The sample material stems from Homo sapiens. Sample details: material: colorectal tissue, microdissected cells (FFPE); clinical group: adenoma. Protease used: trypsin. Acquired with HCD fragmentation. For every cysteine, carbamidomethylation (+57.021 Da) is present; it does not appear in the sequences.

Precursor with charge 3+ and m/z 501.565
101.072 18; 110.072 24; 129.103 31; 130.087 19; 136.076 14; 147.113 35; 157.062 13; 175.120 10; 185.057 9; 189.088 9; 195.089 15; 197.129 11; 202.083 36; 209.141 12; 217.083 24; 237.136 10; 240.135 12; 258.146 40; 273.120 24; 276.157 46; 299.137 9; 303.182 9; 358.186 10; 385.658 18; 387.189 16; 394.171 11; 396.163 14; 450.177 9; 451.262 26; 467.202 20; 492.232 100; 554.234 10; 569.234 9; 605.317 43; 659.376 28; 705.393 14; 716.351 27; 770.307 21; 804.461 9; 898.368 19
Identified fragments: y_1 147.113 | y_2 276.157 | y_4 492.232 | y_5 605.317 | b_2 202.083 | b_4 396.163 | b_5 467.202 | b_6 554.234 | b_8 770.307 | b_8++ 385.658 | b_9 898.368 | y_1-H2O 129.103 | y_1-NH3 130.087 | y_2-H2O 258.146 | y_3-H2O 387.189 | y_6-NH3 716.351 | y_6-H2O++ 358.186 | b_2-NH3 185.057 | b_5-NH3 450.177 | internal ST 189.088 | internal GH 195.089 | internal TD 217.083 | Q immonium 101.072 | H immonium 110.072
Proposed peptide: SNGHASTDQLSEEK
How sure: confident
PTMs: none; Theoretical neutral mass: 1501.6645 Da; Explained intensity: 73%; Order not fixed by the main ion series: S1-N2, G3-H4, T7-D8, S11-E12